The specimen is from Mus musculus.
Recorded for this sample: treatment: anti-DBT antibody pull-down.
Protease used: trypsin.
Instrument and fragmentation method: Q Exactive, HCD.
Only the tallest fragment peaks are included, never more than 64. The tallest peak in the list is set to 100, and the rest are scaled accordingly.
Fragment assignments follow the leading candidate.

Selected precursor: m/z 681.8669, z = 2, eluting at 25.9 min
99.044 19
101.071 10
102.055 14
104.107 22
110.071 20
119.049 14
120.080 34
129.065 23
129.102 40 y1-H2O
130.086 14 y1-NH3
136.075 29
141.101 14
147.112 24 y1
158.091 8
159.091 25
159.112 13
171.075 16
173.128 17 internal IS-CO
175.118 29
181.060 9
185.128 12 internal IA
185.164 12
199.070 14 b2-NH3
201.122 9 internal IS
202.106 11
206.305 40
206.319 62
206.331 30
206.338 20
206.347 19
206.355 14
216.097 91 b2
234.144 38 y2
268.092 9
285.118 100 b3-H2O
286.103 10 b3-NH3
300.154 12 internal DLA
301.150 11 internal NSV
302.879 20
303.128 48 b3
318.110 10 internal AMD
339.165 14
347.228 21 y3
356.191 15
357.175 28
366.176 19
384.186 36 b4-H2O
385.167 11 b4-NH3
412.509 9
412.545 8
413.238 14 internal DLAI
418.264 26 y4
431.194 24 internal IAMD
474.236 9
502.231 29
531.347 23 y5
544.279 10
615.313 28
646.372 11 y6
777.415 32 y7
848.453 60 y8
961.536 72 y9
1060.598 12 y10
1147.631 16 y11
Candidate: TNSVIAMDLAISK
Probability correct: 99%
Modified residues: none
Bond coverage: 11 of 12
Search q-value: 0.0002
Neutral mass: 1361.719 Da